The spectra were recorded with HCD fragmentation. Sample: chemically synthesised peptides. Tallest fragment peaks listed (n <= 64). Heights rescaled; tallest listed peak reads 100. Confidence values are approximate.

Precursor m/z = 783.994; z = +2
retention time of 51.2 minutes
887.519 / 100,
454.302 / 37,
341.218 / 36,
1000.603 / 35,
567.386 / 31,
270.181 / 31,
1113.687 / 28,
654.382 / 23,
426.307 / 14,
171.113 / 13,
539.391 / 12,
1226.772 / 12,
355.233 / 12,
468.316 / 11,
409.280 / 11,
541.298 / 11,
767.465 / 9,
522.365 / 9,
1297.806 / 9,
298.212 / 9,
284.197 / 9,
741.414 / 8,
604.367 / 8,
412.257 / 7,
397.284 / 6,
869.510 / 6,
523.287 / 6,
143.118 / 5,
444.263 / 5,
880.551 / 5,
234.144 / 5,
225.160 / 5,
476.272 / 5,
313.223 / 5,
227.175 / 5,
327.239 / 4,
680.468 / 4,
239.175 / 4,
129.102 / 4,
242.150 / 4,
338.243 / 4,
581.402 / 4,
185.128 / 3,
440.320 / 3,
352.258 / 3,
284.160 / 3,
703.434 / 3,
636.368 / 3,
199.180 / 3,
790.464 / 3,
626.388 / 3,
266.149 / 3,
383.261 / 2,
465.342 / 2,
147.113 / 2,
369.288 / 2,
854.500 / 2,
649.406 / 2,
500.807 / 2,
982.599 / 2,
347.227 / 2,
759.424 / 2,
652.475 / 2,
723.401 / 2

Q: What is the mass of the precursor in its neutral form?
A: M = (m/z − 1.00728) × 2 = 1565.973 Da.

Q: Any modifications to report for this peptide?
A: The answer is no.

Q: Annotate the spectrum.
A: 887.519 = y8, 454.302 = b5, 341.218 = b4, 1000.603 = y9, 567.386 = b6, 270.181 = b3, 1113.687 = y10, 654.382 = internal PSVKEI, 426.307 = a5, 171.113 = b2, 539.391 = a6, 1226.772 = y11, 541.298 = internal PSVKE, 1297.806 = y12, 298.212 = internal ALL, 284.197 = internal LVA, 604.367 = y5, 412.257 = internal PSVK, 397.284 = internal LVAL, 869.510 = y8-H2O, 143.118 = a2, 444.263 = y8++, 234.144 = y2, 476.272 = y4, 313.223 = a4, 227.175 = internal LL, 680.468 = b7, 129.102 = y1-H2O, 185.128 = internal AL, 284.160 = internal PSV, 703.434 = y6, 199.180 = internal LL-CO, 790.464 = y7, 266.149 = internal PSV-H2O, 147.113 = y1, 649.406 = y12++, 500.807 = y9++, 982.599 = y9-H2O, 347.227 = y3, 652.475 = a7

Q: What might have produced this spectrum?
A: GLVALLIPSVKEISK - 0.99

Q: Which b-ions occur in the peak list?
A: b2, b3, b4, b5, b6 and b7.

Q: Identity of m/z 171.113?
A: mz=171.113; ion=b2; description=the first 2 residues (GL), charge 1+

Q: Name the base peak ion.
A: The signal at m/z 887.519 is annotated y8: the last 8 residues (PSVKEISK), charge 1+.